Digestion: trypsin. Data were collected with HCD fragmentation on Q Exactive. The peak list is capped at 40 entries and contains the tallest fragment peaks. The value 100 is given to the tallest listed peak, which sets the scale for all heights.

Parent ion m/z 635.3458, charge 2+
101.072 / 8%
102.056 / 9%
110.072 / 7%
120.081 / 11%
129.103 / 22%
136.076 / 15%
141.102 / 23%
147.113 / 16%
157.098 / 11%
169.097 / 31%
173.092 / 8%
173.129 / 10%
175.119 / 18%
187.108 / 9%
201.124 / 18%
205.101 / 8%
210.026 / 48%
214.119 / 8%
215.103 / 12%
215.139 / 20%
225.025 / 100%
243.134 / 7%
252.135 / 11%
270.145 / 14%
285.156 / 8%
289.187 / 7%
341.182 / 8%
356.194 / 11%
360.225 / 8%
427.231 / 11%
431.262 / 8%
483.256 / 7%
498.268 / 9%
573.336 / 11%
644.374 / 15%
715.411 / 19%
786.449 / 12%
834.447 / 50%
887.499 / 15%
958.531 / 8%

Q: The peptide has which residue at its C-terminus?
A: The residue is lysine (K).

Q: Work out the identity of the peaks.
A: 102.056 = imm. E | 129.103 = y(1)-H2O | 147.113 = y(1) | 173.092 = a(2) | 201.124 = y(2)-NH3 | 214.119 = internal AAA | 270.145 = a(3) | 285.156 = internal AAAA | 289.187 = y(3) | 360.225 = y(4) | 431.262 = y(5) | 573.336 = y(7) | 644.374 = y(8) | 715.411 = y(9) | 786.449 = y(10)

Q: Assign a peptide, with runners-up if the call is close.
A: AEPVSAAAAAAAAAK (confidence 0.99)

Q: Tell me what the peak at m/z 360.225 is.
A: Peak at m/z 360.225, assigned y(4): the last 4 residues (AAAK), charge 1+.